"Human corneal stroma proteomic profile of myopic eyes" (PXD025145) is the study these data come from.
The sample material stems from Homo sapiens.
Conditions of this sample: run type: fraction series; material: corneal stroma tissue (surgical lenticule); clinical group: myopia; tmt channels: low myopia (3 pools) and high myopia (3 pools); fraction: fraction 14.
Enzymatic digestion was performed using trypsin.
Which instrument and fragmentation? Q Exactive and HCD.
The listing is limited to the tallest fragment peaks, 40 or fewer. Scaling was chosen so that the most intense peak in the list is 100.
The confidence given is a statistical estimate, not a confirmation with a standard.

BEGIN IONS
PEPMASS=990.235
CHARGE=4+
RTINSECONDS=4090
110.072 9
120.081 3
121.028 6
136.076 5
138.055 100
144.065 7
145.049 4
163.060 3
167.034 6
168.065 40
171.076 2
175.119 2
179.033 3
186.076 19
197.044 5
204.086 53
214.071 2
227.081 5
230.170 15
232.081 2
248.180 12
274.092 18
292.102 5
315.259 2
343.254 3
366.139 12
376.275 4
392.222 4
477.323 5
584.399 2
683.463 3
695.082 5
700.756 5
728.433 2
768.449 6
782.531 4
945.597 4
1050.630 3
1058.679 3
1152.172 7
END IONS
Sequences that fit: {"[+229.1629]-LLQVVYLHSNNITK[+229.1629] plus an N-glycan near 1858 Da; its composition is open": 0.90}
Neutral mass: 3956.911 Da
What each peak is: 376.275 [y1] | 477.323 [y2] | 343.254 [b1] | 584.399 [b3] | 683.463 [b4] | 782.531 [b5] | 945.597 [b6] | 1058.679 [b7] | 315.259 [a1] | 138.055 [HexNAc fragment oxonium] | 144.065 [HexNAc fragment oxonium] | 168.065 [HexNAc-2H2O oxonium] | 186.076 [HexNAc-H2O oxonium] | 204.086 [HexNAc oxonium] | 366.139 [HexHexNAc oxonium] | 700.756 [Y0^3] | 768.449 [Y1^3] | 1050.630 [Y0^2] | 1152.172 [Y1^2] | 110.072 [imm(H)] | 136.076 [imm(Y)] | 230.170 [tag ion]